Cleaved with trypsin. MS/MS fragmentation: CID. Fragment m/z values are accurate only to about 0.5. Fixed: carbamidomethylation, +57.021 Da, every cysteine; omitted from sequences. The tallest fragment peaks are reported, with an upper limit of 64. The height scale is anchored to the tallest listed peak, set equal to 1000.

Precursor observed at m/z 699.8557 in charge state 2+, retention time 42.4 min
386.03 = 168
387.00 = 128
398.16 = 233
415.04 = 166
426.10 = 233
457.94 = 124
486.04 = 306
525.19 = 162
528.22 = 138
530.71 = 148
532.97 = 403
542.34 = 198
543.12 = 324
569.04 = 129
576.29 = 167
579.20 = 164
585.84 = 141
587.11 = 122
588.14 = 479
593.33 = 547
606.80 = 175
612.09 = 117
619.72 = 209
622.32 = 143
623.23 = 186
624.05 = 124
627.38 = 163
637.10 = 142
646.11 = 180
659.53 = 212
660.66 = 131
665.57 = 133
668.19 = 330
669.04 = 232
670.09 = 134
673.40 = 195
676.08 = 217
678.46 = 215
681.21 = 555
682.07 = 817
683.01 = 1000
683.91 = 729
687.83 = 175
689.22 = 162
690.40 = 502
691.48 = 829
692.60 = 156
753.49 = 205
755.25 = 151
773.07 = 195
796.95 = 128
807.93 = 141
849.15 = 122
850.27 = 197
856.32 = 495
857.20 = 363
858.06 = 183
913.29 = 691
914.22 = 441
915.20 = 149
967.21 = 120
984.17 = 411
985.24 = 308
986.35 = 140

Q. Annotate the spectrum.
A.
- 386.03: y3
- 532.97: y4
- 646.11: y5
- 856.32: y7
- 913.29: y8
- 984.17: y9
- 542.34: y10++
- 606.80: y11++
- 415.04: b4
- 486.04: b5
- 543.12: b6
- 690.40: precursor-H2O++
- 914.22: y8 iso1
- 985.24: y9 iso1

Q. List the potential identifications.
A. ADEVAGPLLM[+15.9949]RPN
Posterior probability: 99%
Close rivals: none found

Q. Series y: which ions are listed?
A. y3, y4, y5, y7, y8, y9, y10 and y11.

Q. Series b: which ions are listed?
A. b4, b5 and b6.